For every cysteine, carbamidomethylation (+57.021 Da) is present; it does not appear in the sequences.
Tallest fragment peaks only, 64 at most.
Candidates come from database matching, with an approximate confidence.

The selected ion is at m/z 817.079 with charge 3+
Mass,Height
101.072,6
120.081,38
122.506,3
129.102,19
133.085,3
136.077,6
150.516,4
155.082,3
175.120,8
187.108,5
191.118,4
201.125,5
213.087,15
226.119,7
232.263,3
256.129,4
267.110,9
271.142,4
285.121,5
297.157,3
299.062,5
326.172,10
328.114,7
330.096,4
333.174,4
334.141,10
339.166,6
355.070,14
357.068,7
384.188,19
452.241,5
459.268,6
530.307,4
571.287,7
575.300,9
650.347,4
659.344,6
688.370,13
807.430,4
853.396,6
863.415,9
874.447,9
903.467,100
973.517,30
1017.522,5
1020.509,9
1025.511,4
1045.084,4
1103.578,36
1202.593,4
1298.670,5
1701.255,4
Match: GASSVPGALTMGM[+15.9949]GISLPFEAGLNR
Assignment confidence: 0.50
Next best: GASSVPGALTM[+15.9949]GMGISLPFEAGLNR (prob. 0.40)
Localization is not certain.
Source protein: Lysine decarboxylase-like protein (Tb05.30H13.580, Q57VB7) | Position in protein: 191-215 | Species: Trypanosoma brucei | Neutral mass: 2448.215 Da
Peaks accounted for (best match): 101.07 = a2, 120.08 = imm F, 155.08 = internal PG, 175.12 = y1, 187.11 = internal SV, 201.13 = internal IS, 226.12 = internal PGA, 285.12 = b4-H2O, 384.19 = b5-H2O, 452.24 = y8++, 459.27 = y4, 530.31 = y5, 571.29 = internal PGALTM, 659.34 = y6, 903.47 = y8, 1103.58 = y10

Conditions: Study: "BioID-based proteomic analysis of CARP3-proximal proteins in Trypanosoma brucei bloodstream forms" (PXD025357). The sample was prepared from Trypanosoma brucei. Sample details: material: cells; time: bloodstream form. The protease here was trypsin. MS instrument: Q Exactive. Processing: isotope clusters collapsed and converted to charge 1; other peaks left as measured.